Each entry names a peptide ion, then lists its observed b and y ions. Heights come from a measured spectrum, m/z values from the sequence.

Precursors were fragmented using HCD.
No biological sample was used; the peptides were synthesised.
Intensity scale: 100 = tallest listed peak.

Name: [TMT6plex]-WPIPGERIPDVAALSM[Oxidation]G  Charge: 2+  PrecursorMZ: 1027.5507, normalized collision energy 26
223.075/4 (y2)
310.107/14 (y3)
416.250/100 (b1)
423.191/4 (y4)
626.386/32 (b3)
664.333/4 (y7)
695.888/36 (b10²⁺)
714.861/4 (y14²⁺)
745.422/4 (b11²⁺)
780.940/4 (b12²⁺)
816.459/11 (b13²⁺)
819.930/7 (y16²⁺)
873.001/29 (b14²⁺)
876.413/4 (y9)
909.503/4 (b6)
916.517/14 (b15²⁺)
990.035/14 (b16²⁺)
1428.715/11 (y14)
1638.852/18 (y16)

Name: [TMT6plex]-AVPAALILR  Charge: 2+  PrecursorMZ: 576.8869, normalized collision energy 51
175.119/68 (y1)
288.203/10 (y2)
301.207/100 (b1)
400.276/87 (b2)
401.287/13 (y3)
497.328/7 (b3)
514.371/3 (y4)
568.366/55 (b4)
585.408/3 (y5)
639.403/47 (b5)
656.445/3 (y6)
752.487/7 (b6)
753.498/13 (y7)
852.567/2 (y8)

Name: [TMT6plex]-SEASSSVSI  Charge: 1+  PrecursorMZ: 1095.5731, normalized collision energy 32
219.134/2 (y2)
317.202/18 (b1)
446.245/56 (b2)
517.282/49 (b3)
604.314/50 (b4)
691.346/46 (b5)
778.378/100 (b6)
877.446/64 (b7)
964.478/37 (b8)

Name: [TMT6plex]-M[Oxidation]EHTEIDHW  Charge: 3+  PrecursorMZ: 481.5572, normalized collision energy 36
205.097/84 (y1)
322.157/69 (b3²⁺)
342.156/100 (y2)
372.681/51 (b4²⁺)
377.206/31 (b1)
437.202/78 (b5²⁺)
457.183/40 (y3)
493.744/12 (b6²⁺)
506.248/85 (b2)
551.258/46 (b7²⁺)
570.267/40 (y4)
643.307/50 (b3)
699.310/43 (y5)
800.357/53 (y6)
873.397/28 (b5)
1101.508/37 (b7)

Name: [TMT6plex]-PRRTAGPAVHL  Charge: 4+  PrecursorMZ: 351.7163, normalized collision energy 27
132.102/11 (y1)
213.813/1 (b3³⁺)
268.663/2 (y5²⁺)
269.161/12 (y2)
290.182/5 (b6³⁺)
322.533/6 (b7³⁺)
346.212/33 (b8³⁺)
368.229/2 (y3)
379.235/25 (b9³⁺)
424.921/5 (b10³⁺)
434.769/2 (b6²⁺)
439.266/4 (y4)
483.296/3 (b7²⁺)
518.814/100 (b8²⁺)
536.319/1 (y5)
568.349/39 (b9²⁺)

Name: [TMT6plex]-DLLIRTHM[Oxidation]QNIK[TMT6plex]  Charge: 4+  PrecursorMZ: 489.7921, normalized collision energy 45
345.197/46 (b1)
360.224/1 (b7³⁺)
376.276/100 (y1)
420.779/22 (b5²⁺)
458.281/42 (b2)
471.303/13 (b6²⁺)
489.360/26 (y2)
539.832/42 (b7²⁺)
571.365/37 (b3)
603.403/11 (y3)
613.350/2 (b8²⁺)
684.449/14 (b4)
731.461/2 (y4)
941.598/3 (b6)

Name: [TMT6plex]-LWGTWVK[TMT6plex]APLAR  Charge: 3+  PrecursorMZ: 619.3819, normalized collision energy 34
175.119/70 (y1)
246.156/6 (y2)
343.254/65 (b1)
359.240/2 (y3)
442.798/7 (y6²⁺)
456.293/27 (y4)
492.332/13 (y7²⁺)
527.330/23 (y5)
529.334/15 (b2)
585.371/13 (y8²⁺)
586.355/16 (b3)
635.895/8 (y9²⁺)
664.406/38 (y10²⁺)
665.408/63 (b7²⁺)
687.403/35 (b4)
700.926/56 (b8²⁺)
749.453/9 (b9²⁺)
757.446/100 (y11²⁺)
805.995/26 (b10²⁺)
841.513/33 (b11²⁺)
873.482/20 (b5)
884.588/19 (y6)
972.550/11 (b6)
983.656/11 (y7)
1169.736/8 (y8)
1270.783/4 (y9)
1327.805/15 (y10)
1513.884/4 (y11)

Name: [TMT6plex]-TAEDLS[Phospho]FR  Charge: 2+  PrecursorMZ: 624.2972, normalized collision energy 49
175.119/100 (y1)
322.187/17 (y2)
331.218/42 (b1)
402.255/33 (b2)
531.298/24 (b3)
646.325/63 (b4)

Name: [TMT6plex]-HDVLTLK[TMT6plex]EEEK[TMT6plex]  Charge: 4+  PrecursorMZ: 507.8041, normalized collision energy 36
184.118/8 (b1²⁺)
241.632/38 (b2²⁺)
291.166/26 (b3²⁺)
347.708/6 (b4²⁺)
367.229/18 (b1)
376.276/27 (y1)
398.232/6 (b5²⁺)
482.256/100 (b2)
505.318/27 (y2)
560.834/57 (y5²⁺)
581.324/74 (b3)
617.376/46 (y6²⁺)
633.403/4 (b7²⁺)
634.361/14 (y3)
667.900/90 (y7²⁺)
694.409/16 (b4)
697.924/2 (b8²⁺)
724.442/32 (y8²⁺)
763.404/19 (y4)
773.976/2 (y9²⁺)
795.456/5 (b5)
831.490/7 (y10²⁺)

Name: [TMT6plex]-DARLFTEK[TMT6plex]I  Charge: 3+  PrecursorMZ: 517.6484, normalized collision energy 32
286.671/14 (b3²⁺)
345.197/50 (b1)
489.360/21 (y2)
531.793/14 (b7²⁺)
603.874/100 (y8²⁺)
618.402/14 (y3)
719.450/21 (y4)
866.518/7 (y5)

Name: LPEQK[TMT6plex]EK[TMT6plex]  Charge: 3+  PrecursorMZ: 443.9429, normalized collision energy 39
211.144/4 (b2)
376.276/17 (y1)
431.792/33 (y3²⁺)
495.821/68 (y4²⁺)
505.318/15 (y2)
560.342/100 (y5²⁺)
608.869/36 (y6²⁺)